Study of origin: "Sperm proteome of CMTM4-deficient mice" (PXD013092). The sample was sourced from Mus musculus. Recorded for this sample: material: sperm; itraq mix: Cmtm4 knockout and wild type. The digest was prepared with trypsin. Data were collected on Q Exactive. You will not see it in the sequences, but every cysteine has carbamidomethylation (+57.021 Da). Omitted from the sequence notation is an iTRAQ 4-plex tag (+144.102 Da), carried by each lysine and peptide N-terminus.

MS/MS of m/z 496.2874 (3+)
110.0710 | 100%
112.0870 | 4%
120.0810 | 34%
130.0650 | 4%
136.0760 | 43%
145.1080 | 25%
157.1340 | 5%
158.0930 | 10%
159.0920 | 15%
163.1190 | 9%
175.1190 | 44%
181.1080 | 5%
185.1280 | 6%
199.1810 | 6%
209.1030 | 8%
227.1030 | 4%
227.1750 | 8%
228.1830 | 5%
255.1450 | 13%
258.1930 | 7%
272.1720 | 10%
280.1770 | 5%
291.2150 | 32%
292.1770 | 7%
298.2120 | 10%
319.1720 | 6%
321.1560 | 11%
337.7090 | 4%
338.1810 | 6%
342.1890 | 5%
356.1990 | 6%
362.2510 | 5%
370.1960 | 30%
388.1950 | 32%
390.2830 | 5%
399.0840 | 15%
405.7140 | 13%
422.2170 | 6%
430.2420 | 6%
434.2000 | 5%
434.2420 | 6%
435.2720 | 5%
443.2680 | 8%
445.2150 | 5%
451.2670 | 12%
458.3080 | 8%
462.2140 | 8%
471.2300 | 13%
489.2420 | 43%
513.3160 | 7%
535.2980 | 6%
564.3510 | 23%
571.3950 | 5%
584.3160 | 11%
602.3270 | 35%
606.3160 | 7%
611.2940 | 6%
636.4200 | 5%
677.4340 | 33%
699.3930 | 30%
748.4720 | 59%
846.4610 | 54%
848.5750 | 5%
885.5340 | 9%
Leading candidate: AGN[Deamidated]TIHAILLYR 95%
Molecular formula: C65[13C]3H111N18[15N]O18 | Cleavages seen: 9 of 11 | Protein match: Carnitine O-palmitoyltransferase 1, liver isoform (Cpt1a, P97742) | Observed mass: 1485.840 Da | Order taken from the database: A1-N3
Peak assignments: imm H at 110.0710 | imm R-NH3 at 112.0870 | imm Y at 136.0760 | whole tag at 145.1080 | int. AI-CO at 157.1340 | y1-NH3 at 158.0930 | y1 at 175.1190 | int. HA-CO at 181.1080 | int. AI at 185.1280 | int. IL-CO at 199.1810 | int. HA at 209.1030 | int. IL at 227.1750 | int. AIL at 298.2120 | y2-NH3 at 321.1560 | y2 at 338.1810 | b6²⁺ at 370.1960 | b3 at 388.1950 | b7²⁺ at 405.7140 | y3-NH3 at 434.2420 | int. IHAI at 435.2720 | y7²⁺ at 443.2680 | y3 at 451.2670 | b4-H2O at 471.2300 | b4 at 489.2420 | y4 at 564.3510 | b5-H2O at 584.3160 | b5 at 602.3270 | y5 at 677.4340 | y6 at 748.4720 | y7 at 885.5340